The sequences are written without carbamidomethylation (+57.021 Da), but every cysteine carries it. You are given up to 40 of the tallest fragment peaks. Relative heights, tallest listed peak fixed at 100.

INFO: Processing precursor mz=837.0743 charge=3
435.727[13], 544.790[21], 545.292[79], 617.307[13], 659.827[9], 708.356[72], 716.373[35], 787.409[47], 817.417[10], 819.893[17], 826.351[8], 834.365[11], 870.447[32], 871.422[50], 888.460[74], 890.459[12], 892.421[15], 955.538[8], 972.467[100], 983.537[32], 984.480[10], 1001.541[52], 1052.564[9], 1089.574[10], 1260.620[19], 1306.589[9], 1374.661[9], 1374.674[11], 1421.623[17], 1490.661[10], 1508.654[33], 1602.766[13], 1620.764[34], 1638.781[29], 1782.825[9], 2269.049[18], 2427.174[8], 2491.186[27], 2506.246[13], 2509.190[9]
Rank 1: RLEW(diox)VASISGGVSYTYYPDSVK (prob. 35%)
Observed mass: 2508.201 Da
Peaks accounted for: {"y5": 545.292, "y6": 708.356, "y7": 871.422, "y8": 972.467, "b4": 617.307, "b5": 716.373, "b6": 787.409}

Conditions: Taxonomy: Saccharomyces cerevisiae. Experimental condition: genotype: wild type. Enzyme: trypsin.